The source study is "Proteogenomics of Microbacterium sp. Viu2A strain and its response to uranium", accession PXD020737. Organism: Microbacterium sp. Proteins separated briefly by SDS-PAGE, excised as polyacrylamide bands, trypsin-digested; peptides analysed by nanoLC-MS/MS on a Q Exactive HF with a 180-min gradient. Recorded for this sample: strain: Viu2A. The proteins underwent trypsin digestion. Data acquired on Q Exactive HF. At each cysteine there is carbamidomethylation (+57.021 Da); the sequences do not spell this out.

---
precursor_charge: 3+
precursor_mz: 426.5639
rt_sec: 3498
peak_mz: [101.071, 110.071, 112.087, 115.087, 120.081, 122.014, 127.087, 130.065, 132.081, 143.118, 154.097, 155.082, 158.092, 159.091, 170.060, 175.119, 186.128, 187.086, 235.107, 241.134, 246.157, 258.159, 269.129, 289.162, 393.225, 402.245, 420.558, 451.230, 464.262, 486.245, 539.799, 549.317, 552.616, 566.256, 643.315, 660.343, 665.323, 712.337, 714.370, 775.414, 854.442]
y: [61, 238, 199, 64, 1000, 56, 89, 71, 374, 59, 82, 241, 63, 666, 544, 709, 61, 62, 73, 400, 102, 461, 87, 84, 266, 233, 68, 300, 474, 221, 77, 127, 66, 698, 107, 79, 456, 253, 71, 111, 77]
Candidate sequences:
#1 QAFRPEFLNR - 0.99
Modified residues: none; Calculated mass: 1276.6677 Da; Precursor mass error: +1.7 ppm; Observed mass: 1276.670 Da
Marked peaks:
101.071: a1
112.087: immonium R-NH3
120.081: immonium F
158.092: y1-NH3
175.119: y1
289.162: y2
402.245: y3
420.558: parent-H2O+++
486.245: b4-NH3
539.799: y8++
549.317: y4
660.343: y5-H2O
712.337: b6-NH3
775.414: y6